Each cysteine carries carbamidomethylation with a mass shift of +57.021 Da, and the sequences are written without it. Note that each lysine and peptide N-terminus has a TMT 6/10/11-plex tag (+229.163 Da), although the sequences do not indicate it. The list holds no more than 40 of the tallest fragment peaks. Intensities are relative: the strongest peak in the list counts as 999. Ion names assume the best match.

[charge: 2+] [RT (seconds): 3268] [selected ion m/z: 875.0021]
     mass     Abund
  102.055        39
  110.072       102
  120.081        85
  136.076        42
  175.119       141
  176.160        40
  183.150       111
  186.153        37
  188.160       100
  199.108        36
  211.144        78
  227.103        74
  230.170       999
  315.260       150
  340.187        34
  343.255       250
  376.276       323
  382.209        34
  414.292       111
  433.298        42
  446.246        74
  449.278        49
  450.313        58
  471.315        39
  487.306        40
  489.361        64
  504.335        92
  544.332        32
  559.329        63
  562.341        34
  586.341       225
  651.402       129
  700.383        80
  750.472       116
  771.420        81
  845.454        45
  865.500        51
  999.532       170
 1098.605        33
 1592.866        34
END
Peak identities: 376.276 (y1 +K), 504.335 (y2 +Q), 651.402 (y3 +F), 750.472 (y4 +V), 865.500 (y5 +D), 343.255 (b1 +L), 414.292 (b2 +A), 471.315 (b3 +G), 586.341 (b4 +D), 700.383 (b5 +N), 771.420 (b6 +A), 999.532 (b8 +LD), 1098.605 (b9 +V), 487.306 (y2-NH3), 315.260 (a1), 120.081 (imm. F), 230.170 (whole tag)
Suggested sequence: LAGDNALDVFQK (99%)
Modified residues: only the fixed ones
Formula: C73[13C]8H131N17[15N]2O23
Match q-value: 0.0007
Protein: Polyunsaturated fatty acid lipoxygenase ALOX12 (Alox12, P39655)
Protein positions: 115-126
Taxon: Mus musculus
Precursor neutral mass: 1747.990 Da
Stretches of unproven order: none

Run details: The sample was sourced from Mus musculus. Sample details: strain: C57BL/6 background; material: tibialis anterior muscle; health: mixed: healthy and Duchenne muscular dystrophy models; time: 16 weeks of age; multiplexed genotypes: wild type, mdx, mdx52 (3 mice each); fraction: IEF fraction 28. The proteins were cleaved with trypsin. Fragmentation was carried out by HCD, with Q Exactive as the instrument.